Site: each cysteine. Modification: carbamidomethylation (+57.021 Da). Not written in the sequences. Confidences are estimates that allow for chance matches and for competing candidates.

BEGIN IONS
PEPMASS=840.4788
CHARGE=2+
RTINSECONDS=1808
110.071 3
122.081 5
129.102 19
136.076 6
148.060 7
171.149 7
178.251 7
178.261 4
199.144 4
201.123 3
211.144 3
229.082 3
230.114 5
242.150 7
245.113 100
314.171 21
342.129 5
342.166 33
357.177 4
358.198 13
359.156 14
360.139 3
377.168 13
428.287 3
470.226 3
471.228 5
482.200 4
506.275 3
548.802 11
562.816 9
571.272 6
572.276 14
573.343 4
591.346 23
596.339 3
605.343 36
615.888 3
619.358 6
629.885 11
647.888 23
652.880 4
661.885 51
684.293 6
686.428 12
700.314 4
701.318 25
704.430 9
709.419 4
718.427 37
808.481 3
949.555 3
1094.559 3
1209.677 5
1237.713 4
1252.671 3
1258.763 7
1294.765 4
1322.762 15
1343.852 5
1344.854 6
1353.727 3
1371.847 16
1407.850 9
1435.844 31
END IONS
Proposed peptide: VVKTHLRDM(+15.99)IILPE (prob. 0.99)
Modified residues: oxidation on M9 | Chemical formula: C75H130N20O21S | Error: -0.6 ppm | Bond coverage: 9 of 13 | Source protein: Small ribosomal subunit protein uS19 (RPS15, P62841) | Location: 75-88 | Species: Homo sapiens | Order taken from the database: H5-D8
Assigned peaks: 110.071 [immonium H], 148.060 [y1], 171.149 [a2], 199.144 [b2], 211.144 [int LP], 245.113 [y2], 358.198 [y3], 428.287 [b4], 548.802 [b9^2], 596.339 [b10-H2O^2], 605.343 [b10^2], 652.880 [b11-H2O^2], 661.885 [b11^2], 709.419 [b12-H2O^2], 718.427 [b12^2], 808.481 [parent-CH4SO^2], 949.555 [b8], 1209.677 [b10], 1252.671 [y10], 1258.763 [b11-CH4SO], 1294.765 [a11], 1322.762 [b11], 1353.727 [y11], 1371.847 [b12-CH4SO], 1407.850 [a12], 1435.844 [b12]

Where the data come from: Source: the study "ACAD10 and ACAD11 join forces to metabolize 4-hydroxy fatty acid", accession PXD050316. Species: Homo sapiens. The sample: material: cell lysate affinity pull-down; extract: anti-HA pull-down. Enzymatic digestion was performed using Glu-C. Acquisition: HCD on Orbitrap Fusion Lumos.